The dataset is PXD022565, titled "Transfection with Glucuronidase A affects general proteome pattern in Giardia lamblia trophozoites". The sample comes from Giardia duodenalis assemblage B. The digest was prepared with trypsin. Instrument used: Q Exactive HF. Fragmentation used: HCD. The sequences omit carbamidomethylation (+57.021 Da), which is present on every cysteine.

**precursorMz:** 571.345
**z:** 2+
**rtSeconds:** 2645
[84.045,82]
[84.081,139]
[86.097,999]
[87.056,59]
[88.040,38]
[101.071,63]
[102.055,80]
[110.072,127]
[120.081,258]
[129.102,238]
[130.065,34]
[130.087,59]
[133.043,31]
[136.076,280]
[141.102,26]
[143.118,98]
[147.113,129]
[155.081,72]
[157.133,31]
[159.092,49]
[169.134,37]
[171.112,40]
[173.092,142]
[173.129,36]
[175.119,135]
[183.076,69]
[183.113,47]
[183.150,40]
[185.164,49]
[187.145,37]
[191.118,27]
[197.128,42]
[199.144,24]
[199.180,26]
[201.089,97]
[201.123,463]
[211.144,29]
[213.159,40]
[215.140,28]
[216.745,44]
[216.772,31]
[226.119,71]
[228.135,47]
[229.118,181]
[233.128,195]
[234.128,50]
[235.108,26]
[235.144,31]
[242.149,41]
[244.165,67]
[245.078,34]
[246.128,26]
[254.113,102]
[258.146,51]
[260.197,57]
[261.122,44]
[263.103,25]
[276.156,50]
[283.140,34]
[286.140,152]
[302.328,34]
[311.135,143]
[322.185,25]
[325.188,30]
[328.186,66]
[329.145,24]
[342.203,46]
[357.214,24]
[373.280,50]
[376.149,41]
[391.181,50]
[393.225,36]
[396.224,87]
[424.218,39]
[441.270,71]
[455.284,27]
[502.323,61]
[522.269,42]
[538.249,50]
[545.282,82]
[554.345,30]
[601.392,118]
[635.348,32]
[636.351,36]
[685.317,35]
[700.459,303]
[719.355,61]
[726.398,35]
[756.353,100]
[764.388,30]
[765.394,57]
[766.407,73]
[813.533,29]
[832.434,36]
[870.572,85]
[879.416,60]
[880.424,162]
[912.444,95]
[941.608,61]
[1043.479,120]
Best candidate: EAAGIVVELIK
P(correct): 99%
Mods: none
Calculated mass: 1140.6754 Da
Residues the ladder does not order: E1-A2
Identified fragments: E-H2O immonium 84.045 | K-NH3 immonium 84.081 | L/I immonium 86.097 | a1 102.055 | y1-H2O 129.102 | y1-NH3 130.087 | y1 147.113 | a2 173.092 | b2-H2O 183.076 | b2 201.089 | internal AGI 242.149 | b3-H2O 254.113 | y2 260.197 | b4-H2O 311.135 | internal VVE 328.186 | b4 329.145 | internal VEL 342.203 | y3 373.280 | b5-H2O 424.218 | internal IVVE 441.270 | internal VELI 455.284 | y4 502.323 | y5 601.392 | y6 700.459 | y8 870.572 | y9 941.608
Apparently also in the isolation window: DLGVAFFDEK (2+), giving b2 229.118 | y2 276.156 | b3 286.140 | y3 391.181 | y4 538.249 | y5 685.317 | y6 756.353 | y8 912.444